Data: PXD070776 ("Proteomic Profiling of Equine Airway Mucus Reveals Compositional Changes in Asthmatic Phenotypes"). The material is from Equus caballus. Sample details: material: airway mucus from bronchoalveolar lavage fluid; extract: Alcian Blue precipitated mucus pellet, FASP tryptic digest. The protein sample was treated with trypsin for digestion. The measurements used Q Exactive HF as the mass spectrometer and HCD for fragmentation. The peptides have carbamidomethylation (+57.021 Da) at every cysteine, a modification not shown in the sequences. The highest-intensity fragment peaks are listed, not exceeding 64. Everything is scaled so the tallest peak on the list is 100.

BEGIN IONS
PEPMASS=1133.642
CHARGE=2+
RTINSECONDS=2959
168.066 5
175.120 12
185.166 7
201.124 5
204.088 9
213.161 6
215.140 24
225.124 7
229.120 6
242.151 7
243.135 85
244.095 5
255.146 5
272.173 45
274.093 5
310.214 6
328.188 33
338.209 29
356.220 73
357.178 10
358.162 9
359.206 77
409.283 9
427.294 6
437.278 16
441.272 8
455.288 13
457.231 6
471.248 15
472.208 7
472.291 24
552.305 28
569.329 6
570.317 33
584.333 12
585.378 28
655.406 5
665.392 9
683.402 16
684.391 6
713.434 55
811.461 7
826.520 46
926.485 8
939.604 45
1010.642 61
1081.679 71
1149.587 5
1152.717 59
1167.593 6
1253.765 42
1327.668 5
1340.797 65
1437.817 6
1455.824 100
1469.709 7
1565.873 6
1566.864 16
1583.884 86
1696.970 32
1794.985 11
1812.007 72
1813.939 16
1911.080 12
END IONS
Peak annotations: [(175.12, "y1"), (272.17, "y2"), (359.21, "y3"), (472.29, "y4"), (585.38, "y5"), (713.43, "y6"), (826.52, "y7"), (939.60, "y8"), (1010.64, "y9"), (1081.68, "y10"), (1152.72, "y11"), (1253.77, "y12"), (1340.80, "y13"), (1455.82, "y14"), (1583.88, "y15"), (1696.97, "y16"), (1812.01, "y17"), (1911.08, "y18"), (243.14, "b2"), (356.22, "b3"), (455.29, "b4"), (570.32, "b5"), (683.40, "b6"), (811.46, "b7"), (926.49, "b8"), (1794.99, "b17"), (255.15, "y2-NH3"), (1437.82, "y14-H2O"), (1565.87, "y15-H2O"), (1566.86, "y15-NH3"), (225.12, "b2-H2O"), (338.21, "b3-H2O"), (437.28, "b4-H2O"), (552.31, "b5-H2O"), (665.39, "b6-H2O"), (1167.59, "b11-H2O"), (215.14, "a2"), (427.29, "a4"), (655.41, "a6"), (185.17, "internal LV-CO"), (201.12, "internal LS"), (213.16, "internal LV"), (229.12, "internal DL"), (242.15, "internal LQ"), (244.10, "internal QD"), (328.19, "internal LVD"), (357.18, "internal DLQ"), (441.27, "internal LLVD"), (472.21, "internal DLQD")]
Plausible peptides:
1) ELLVDLQDSTAAALIQLLSPR (0.99)
Theoretical neutral mass: 2265.2580 Da
Source protein: Lipid-binding serum glycoprotein N-terminal domain-containing protein (LOC100069028, F7D7M7)
Protein positions: 318-338
Taxon: Equus caballus
Observed mass: 2265.269 Da